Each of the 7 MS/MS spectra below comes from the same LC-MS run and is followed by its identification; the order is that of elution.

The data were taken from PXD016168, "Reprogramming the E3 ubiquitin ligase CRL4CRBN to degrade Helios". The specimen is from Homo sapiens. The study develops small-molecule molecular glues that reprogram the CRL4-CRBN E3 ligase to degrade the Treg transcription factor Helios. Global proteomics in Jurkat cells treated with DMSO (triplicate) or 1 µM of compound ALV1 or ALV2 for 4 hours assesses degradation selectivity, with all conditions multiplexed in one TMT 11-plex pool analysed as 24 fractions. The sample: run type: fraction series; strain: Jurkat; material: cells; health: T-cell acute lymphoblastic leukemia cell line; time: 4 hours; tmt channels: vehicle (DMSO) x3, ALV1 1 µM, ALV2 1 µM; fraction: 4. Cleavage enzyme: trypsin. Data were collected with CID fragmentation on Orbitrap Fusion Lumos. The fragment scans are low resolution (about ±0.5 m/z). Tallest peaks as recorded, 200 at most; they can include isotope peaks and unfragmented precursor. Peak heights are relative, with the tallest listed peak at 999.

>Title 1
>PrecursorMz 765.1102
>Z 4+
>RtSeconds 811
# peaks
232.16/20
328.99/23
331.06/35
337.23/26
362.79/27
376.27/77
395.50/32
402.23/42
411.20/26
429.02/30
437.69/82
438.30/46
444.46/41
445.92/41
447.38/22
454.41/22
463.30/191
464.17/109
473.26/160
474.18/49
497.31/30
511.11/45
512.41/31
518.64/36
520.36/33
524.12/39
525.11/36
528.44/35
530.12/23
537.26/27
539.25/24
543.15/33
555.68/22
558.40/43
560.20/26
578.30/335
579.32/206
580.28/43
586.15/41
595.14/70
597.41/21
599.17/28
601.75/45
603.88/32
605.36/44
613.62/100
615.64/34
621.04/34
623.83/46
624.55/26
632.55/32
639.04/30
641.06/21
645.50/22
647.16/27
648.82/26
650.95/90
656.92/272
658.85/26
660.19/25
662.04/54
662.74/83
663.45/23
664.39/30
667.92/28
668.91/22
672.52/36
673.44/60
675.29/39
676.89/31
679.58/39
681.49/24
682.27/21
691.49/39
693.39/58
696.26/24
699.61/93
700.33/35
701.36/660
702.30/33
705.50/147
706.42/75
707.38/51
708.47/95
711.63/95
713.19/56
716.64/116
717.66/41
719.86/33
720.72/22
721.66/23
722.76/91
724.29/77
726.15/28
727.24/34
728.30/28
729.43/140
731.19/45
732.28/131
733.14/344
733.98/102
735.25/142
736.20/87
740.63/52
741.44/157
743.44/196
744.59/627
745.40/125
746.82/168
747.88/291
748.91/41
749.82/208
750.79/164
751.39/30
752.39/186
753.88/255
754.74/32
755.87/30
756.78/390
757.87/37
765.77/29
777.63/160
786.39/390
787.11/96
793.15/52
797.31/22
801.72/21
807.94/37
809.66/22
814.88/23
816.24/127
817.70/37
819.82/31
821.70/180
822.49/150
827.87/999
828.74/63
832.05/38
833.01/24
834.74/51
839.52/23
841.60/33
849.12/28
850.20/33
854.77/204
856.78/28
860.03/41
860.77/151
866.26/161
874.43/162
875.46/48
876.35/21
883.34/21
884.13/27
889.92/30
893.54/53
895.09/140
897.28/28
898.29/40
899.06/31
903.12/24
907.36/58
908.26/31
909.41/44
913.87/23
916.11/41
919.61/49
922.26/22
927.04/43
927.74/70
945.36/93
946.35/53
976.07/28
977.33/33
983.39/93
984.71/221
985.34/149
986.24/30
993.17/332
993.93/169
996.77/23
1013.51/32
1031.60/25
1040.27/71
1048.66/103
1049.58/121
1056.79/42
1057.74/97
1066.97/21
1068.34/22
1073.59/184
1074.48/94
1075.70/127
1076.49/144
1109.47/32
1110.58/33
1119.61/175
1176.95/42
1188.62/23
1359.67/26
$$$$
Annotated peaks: 376.27 y1 +K(tmt), 463.30 y2 +S, 578.30 y3 +D, 993.17 y16^2, 558.40 b3 +(tmt)-TLN, 874.43 b7, 945.36 b8 +A, 1073.59 b9 +Q, 1188.62 b10 +D, 1359.67 b12 +GN, 744.59 b13^2 +Q, 1075.70 b19^2, 1076.49 y8-18, 741.44 b6-18, 875.46 b7 M+1, 946.35 b8 M+1, 1074.48 b9 M+1
Leading candidate: (tmt)-TLNGGSDAQDGNQPQHNGESNEDSK(tmt) [0.99]
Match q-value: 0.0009
Protein: PC4 and SFRS1-interacting protein (PSIP1, O75475)
Neutral mass: 3056.412 Da

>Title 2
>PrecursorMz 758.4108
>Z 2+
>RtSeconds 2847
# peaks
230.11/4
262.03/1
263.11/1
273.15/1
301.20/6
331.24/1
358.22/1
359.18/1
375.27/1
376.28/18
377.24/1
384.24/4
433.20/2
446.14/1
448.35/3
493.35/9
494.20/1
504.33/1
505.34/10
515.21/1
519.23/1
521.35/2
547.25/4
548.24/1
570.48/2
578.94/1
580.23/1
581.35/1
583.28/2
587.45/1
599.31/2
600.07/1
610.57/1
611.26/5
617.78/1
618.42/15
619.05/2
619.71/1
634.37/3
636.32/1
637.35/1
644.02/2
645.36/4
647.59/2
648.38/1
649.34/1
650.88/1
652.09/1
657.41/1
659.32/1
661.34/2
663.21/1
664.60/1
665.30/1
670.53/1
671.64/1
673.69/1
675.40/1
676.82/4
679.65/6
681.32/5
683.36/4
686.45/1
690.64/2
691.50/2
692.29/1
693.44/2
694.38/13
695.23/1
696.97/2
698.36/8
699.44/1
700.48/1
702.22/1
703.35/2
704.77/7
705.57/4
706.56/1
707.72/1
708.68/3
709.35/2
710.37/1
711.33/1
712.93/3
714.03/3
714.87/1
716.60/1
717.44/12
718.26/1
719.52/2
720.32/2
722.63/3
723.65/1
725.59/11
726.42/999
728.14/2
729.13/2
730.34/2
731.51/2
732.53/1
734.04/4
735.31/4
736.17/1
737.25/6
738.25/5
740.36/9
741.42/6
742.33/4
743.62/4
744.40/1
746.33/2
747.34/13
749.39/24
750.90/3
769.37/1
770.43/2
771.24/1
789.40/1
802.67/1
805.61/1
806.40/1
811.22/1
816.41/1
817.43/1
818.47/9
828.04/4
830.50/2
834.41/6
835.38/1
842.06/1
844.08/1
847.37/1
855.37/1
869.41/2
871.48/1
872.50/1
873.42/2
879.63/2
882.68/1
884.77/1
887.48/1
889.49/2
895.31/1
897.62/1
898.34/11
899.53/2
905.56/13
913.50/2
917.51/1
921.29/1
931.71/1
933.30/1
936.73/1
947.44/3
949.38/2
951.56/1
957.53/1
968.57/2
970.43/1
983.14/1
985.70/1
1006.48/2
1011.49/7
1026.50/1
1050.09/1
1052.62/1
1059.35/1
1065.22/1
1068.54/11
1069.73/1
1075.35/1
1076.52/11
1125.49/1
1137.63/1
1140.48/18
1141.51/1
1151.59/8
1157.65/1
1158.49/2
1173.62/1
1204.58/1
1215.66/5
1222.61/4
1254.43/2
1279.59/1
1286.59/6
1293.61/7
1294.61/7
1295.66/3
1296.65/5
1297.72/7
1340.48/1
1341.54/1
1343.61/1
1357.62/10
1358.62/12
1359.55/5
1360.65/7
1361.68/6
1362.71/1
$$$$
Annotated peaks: 749.39 precursor-18^2
Leading candidate: (tmt)-AM(ox)YSAELEK(tmt) [0.90]
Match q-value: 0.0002
Protein: Thyroid receptor-interacting protein 11 (TRIP11, Q15643)
Neutral mass: 1514.807 Da

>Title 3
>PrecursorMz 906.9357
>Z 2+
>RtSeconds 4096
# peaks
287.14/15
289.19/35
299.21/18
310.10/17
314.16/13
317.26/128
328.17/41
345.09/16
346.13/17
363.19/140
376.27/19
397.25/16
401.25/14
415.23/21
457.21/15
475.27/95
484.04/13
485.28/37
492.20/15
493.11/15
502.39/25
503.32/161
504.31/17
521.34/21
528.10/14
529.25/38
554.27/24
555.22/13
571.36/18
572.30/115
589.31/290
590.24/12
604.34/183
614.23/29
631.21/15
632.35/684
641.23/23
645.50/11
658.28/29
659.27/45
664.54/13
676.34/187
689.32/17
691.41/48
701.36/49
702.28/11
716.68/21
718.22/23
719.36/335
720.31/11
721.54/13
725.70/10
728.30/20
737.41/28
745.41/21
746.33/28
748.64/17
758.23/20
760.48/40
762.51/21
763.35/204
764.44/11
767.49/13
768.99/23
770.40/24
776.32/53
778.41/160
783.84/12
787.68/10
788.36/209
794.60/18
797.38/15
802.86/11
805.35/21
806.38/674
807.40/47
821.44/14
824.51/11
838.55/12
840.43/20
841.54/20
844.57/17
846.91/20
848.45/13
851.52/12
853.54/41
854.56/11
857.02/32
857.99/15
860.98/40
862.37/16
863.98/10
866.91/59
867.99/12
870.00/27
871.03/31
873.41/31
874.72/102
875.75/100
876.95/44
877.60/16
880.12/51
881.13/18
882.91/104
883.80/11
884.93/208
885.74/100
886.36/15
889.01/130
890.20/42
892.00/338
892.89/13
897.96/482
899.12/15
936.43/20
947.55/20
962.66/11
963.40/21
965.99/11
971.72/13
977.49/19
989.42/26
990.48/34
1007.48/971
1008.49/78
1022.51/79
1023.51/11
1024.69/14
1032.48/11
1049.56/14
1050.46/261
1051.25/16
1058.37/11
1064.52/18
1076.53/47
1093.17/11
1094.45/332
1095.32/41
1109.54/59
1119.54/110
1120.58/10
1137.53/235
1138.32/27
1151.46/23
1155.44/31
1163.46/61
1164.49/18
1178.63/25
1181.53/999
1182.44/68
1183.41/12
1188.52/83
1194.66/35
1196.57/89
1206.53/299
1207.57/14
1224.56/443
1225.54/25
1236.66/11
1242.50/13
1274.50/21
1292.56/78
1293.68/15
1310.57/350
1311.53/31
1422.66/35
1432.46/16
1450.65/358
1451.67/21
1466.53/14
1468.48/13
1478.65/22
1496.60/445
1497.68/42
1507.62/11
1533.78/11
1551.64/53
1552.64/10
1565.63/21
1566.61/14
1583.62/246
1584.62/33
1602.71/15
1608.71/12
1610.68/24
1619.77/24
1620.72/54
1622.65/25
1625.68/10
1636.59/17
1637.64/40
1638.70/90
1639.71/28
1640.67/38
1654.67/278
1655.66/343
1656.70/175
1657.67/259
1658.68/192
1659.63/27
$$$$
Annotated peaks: 363.19 y3 +TSR, 589.31 y5 +PE, 676.34 y6 +S, 763.35 y7 +S, 1007.48 y9 +PF, 1094.45 y10 +S, 1181.53 y11 +S, 1310.57 y12 +E, 1496.60 y13 +W, 317.26 b1 +(tmt)-S, 503.32 b2 +W, 632.35 b3 +E, 719.36 b4 +S, 806.38 b5 +S, 1050.46 b7 +PF, 1137.53 b8 +S, 1224.56 b9 +S, 1450.65 b11 +PE, 1551.64 b12 +T, 1638.70 b13 +S, 572.30 y5-17, 658.28 y6-18, 659.27 y6-17, 745.41 y7-18, 746.33 y7-17, 989.42 y9-18, 990.48 y9-17, 1076.53 y10-18, 1163.46 y11-18, 1292.56 y12-18, 1478.65 y13-18, 485.28 b2-18, 614.23 b3-18, 701.36 b4-18, 788.36 b5-18, 1119.54 b8-18, 1206.53 b9-18, 1620.72 b13-18, 289.19 a1, 475.27 a2, 604.34 a3, 691.41 a4, 778.41 a5, 1022.51 a7, 1109.54 a8, 1196.57 a9, 1422.66 a11, 897.96 precursor-18^2, 504.31 b2 M+1, 590.24 y5 M+1, 702.28 b4-18 M+1, 720.31 b4 M+1, 764.44 y7 M+1, 807.40 b5 M+1, 1008.49 y9 M+1, 1095.32 y10 M+1, 1120.58 b8-18 M+1, 1182.44 y11 M+1, 1207.57 b9-18 M+1, 1225.54 b9 M+1, 1293.68 y12-18 M+1, 1311.53 y12 M+1, 1451.67 b11 M+1, 1497.68 y13 M+1, 1552.64 b12 M+1, 1639.71 b13 M+1
Leading candidate: (tmt)-SWESSPFSSPETSR [0.99]
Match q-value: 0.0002
Protein: Mitochondrial fission regulator 2 (MTFR2, Q6P444)
Neutral mass: 1811.857 Da

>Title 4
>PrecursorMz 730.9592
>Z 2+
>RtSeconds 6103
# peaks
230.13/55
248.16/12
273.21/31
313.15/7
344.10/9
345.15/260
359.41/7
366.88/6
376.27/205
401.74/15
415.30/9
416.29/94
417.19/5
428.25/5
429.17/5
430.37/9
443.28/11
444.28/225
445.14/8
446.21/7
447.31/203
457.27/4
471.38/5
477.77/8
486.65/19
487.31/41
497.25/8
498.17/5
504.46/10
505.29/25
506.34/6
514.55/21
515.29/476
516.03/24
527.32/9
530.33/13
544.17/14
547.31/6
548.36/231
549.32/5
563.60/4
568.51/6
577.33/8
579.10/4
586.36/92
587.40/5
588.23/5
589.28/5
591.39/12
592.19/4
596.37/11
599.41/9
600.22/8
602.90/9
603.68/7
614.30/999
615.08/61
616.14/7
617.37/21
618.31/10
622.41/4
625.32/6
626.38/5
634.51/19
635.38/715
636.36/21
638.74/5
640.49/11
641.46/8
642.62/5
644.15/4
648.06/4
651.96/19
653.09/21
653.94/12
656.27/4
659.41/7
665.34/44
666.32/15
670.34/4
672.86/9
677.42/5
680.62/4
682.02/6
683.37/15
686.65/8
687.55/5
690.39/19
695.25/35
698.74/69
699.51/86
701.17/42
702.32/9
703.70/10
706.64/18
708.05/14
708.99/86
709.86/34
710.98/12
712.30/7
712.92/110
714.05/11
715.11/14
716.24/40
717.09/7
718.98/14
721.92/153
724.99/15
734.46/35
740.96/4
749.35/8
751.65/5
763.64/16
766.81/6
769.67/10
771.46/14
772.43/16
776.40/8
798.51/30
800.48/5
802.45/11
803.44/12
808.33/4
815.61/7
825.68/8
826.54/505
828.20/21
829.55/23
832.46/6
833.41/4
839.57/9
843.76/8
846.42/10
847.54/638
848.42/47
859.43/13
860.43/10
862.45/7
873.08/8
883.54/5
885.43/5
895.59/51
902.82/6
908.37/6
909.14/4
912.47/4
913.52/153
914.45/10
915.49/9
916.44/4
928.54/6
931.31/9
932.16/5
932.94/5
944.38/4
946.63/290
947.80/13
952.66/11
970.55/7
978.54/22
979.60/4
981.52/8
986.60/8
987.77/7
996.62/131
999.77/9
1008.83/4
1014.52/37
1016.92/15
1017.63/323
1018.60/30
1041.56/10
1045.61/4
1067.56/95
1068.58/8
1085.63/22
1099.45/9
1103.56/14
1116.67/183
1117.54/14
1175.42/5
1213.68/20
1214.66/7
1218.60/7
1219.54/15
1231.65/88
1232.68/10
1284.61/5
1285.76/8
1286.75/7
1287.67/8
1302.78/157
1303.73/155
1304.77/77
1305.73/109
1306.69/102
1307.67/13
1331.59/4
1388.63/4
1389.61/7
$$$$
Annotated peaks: 376.27 y1 +K(tmt), 447.31 y2 +A, 548.36 y3 +T, 635.38 y4 +S, 734.46 y5 +V, 847.54 y6 +L, 946.63 y7 +V, 1017.63 y8 +A, 1116.67 y9 +V, 345.15 b1 +(tmt)-D, 444.28 b2 +V, 515.29 b3 +A, 614.30 b4 +V, 826.54 b6 +LV, 913.52 b7 +S, 1014.52 b8 +T, 1085.63 b9 +A, 617.37 y4-18, 829.55 y6-18, 895.59 b7-18, 996.62 b8-18, 1067.56 b9-18, 416.29 a2, 487.31 a3, 586.36 a4, 699.51 a5, 798.51 a6, 721.92 precursor-18^2, 445.14 b2 M+1, 549.32 y3 M+1, 618.31 y4-18 M+1, 636.36 y4 M+1, 848.42 y6 M+1, 914.45 b7 M+1, 947.80 y7 M+1, 1018.60 y8 M+1, 1068.58 b9-18 M+1, 1117.54 y9 M+1
Leading candidate: (tmt)-DVAVLVSTAK(tmt) [0.99]
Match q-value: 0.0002
Protein: Schlafen family member 11 (SLFN11, Q7Z7L1)
Neutral mass: 1459.904 Da

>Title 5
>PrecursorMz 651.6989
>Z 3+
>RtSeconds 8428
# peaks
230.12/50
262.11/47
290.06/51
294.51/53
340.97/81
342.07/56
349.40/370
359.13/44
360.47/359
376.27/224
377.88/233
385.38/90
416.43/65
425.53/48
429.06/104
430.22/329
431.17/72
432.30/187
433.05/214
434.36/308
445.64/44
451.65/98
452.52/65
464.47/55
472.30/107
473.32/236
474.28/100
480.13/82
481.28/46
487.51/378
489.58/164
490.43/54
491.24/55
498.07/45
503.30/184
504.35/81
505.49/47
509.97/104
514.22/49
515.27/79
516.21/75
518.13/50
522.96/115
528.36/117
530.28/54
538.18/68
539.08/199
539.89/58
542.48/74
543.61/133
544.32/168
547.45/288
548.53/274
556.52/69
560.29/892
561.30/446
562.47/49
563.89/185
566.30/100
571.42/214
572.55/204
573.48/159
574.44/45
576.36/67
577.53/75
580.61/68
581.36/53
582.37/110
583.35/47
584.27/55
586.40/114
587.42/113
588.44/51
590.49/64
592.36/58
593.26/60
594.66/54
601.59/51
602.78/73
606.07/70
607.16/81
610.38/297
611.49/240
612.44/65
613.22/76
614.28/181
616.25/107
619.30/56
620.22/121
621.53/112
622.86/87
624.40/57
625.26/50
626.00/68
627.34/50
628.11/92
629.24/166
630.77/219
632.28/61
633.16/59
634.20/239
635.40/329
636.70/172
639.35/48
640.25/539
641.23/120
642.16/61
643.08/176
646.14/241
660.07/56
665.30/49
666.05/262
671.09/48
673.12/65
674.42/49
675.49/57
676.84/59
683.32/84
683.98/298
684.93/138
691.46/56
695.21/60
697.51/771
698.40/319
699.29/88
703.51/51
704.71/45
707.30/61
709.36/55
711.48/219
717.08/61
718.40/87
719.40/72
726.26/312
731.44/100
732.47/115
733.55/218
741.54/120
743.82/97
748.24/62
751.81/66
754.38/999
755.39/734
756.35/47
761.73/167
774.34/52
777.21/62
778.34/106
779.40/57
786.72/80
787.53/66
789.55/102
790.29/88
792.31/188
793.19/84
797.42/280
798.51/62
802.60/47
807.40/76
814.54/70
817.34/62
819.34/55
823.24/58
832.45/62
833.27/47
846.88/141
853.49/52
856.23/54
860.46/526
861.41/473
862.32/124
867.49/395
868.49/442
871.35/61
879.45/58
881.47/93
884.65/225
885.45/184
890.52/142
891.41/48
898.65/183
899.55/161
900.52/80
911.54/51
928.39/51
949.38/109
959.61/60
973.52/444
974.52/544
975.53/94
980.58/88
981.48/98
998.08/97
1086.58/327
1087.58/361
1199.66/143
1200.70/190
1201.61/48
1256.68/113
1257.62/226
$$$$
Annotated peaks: 262.11 y2 +SR, 432.30 y4 +AV, 503.30 y5 +A, 560.29 y6 +G, 349.40 y7^2 +H, 754.38 y8 +G, 377.88 y8^2, 867.49 y9 +L, 434.36 y9^2, 980.58 y10 +L, 547.45 y11^2 +L, 741.54 y14^2 +VC(cam)E, 472.30 b2 +(tmt)-LE, 571.42 b3 +V, 731.44 b4 +C(cam), 860.46 b5 +E, 973.52 b6 +L, 1086.58 b7 +L, 1199.66 b8 +L, 1256.68 b9 +G, 726.26 b11^2 +HG, 697.51 b10^2 or y7, 504.35 y5 M+1, 561.30 y6 M+1
Leading candidate: (tmt)-LEVC(cam)ELLLGHGAAVSR [0.99]
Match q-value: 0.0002
Protein: Protein TANC1 (TANC1, Q9C0D5)
Neutral mass: 1952.075 Da

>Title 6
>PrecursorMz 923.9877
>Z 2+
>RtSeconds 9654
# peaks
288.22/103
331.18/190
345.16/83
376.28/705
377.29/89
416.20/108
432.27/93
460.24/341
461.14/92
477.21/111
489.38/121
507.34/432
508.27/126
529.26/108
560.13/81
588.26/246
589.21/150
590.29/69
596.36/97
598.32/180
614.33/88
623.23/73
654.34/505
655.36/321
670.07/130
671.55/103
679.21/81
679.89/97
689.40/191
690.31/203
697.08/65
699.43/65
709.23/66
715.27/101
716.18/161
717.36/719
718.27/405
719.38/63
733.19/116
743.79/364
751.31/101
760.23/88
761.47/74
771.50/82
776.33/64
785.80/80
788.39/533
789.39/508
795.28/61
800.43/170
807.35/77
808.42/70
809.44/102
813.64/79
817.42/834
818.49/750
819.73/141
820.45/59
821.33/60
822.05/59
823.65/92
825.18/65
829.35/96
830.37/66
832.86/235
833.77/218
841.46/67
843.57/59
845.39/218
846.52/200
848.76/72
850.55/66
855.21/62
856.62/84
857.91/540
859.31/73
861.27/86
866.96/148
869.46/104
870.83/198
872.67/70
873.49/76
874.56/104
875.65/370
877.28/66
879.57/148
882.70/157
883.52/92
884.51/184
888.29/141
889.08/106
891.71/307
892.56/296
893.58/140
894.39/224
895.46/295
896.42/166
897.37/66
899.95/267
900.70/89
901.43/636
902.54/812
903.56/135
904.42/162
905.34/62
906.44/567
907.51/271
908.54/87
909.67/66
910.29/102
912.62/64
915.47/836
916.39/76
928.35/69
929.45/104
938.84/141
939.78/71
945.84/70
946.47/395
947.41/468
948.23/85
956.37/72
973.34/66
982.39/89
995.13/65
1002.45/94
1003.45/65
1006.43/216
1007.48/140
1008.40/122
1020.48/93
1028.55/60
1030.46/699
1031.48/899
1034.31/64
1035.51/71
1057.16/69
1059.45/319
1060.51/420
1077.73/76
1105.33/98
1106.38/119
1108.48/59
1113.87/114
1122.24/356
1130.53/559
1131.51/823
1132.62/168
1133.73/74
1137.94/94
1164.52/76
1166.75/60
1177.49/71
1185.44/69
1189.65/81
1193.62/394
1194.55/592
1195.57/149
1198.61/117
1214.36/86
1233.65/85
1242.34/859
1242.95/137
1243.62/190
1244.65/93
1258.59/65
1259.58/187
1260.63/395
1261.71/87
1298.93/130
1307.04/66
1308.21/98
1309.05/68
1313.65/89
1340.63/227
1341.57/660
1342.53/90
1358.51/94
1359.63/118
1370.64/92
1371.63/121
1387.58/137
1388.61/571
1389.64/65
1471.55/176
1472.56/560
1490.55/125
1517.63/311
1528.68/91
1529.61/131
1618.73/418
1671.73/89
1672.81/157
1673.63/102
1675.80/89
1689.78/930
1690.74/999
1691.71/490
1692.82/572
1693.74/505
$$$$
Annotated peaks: 376.28 y1 +K(tmt), 507.34 y2 +M, 654.34 y3 +F, 817.42 y4 +Y, 946.47 y5 +E, 1059.45 y6 +L, 1130.53 y7 +A, 1259.58 y8 +E, 1387.58 y9 +Q, 331.18 b1 +(tmt)-T, 460.24 b2 +E, 588.26 b3 +Q, 717.36 b4 +E, 788.39 b5 +A, 901.43 b6 +L, 1030.46 b7 +E, 1193.62 b8 +Y, 1340.63 b9 +F, 800.43 y4-17, 928.35 y5-18, 929.45 y5-17, 1370.64 y9-17, 699.43 b4-18, 432.27 a2, 689.40 a4, 873.49 a6, 377.29 y1 M+1, 461.14 b2 M+1, 508.27 y2 M+1, 718.27 b4 M+1
Leading candidate: (tmt)-TEQEALEYFMK(tmt) [0.99]
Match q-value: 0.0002
Protein: Phosphatidylinositol 4,5-bisphosphate 3-kinase catalytic subunit alpha isoform (PIK3CA, P42336)
Neutral mass: 1845.961 Da

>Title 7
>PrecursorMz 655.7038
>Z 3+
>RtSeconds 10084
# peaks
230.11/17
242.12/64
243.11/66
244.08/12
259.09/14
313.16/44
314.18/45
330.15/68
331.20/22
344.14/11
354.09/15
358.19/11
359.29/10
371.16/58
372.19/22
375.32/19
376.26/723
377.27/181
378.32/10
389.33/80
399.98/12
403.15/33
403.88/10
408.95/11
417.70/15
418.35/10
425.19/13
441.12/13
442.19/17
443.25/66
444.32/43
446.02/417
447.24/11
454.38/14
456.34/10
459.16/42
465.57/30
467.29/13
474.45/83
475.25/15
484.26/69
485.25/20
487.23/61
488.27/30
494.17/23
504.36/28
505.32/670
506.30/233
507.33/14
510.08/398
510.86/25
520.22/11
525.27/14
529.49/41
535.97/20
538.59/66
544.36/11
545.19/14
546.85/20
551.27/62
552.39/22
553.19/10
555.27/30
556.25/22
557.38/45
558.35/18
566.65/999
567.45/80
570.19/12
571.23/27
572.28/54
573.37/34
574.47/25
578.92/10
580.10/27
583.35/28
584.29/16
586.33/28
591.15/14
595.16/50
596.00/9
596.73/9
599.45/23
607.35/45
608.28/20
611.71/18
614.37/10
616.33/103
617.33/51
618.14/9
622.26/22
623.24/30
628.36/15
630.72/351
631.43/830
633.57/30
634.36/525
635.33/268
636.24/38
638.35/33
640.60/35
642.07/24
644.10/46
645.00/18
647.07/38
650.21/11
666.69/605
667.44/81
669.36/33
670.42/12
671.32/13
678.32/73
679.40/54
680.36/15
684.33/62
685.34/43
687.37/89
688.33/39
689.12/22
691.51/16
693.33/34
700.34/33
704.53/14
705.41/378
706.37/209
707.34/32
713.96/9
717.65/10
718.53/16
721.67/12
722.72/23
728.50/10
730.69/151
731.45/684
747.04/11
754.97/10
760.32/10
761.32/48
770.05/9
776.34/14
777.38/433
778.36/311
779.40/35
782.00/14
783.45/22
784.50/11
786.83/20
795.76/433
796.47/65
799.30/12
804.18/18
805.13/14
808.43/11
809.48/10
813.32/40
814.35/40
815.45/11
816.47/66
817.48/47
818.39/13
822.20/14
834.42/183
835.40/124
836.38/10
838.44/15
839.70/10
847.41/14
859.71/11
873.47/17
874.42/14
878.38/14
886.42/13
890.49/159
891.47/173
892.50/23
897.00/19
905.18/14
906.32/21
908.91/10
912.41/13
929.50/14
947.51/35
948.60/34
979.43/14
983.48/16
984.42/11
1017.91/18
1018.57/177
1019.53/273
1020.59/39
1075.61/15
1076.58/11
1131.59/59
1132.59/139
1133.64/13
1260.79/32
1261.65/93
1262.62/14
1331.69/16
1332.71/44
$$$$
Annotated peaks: 376.26 y1 +K(tmt), 505.32 y2 +E, 634.36 y3 +E, 705.41 y4 +A, 834.42 y5 +E, 947.51 y6 +L, 474.45 y6^2, 607.35 b3 +(tmt)-DVY, 678.32 b4 +A, 777.38 b5 +V, 890.49 b6 +L, 446.02 b6^2, 1018.57 b7 +Q, 510.08 b7^2, 1131.59 b8 +L, 566.65 b8^2, 1260.79 b9 +E, 630.72 b9^2, 666.69 b10^2 +A, 730.69 b11^2 +E, 795.76 b12^2 +E, 616.33 y3-18, 687.37 y4-18, 377.27 y1 M+1, 506.30 y2 M+1, 608.28 b3 M+1, 635.33 y3 M+1, 706.37 y4 M+1, 835.40 y5 M+1
Leading candidate: (tmt)-DVYAVLQLEAEEK(tmt) [0.99]
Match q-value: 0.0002
Protein: Probable ATP-dependent RNA helicase DDX27 (DDX27, Q96GQ7)
Neutral mass: 1964.090 Da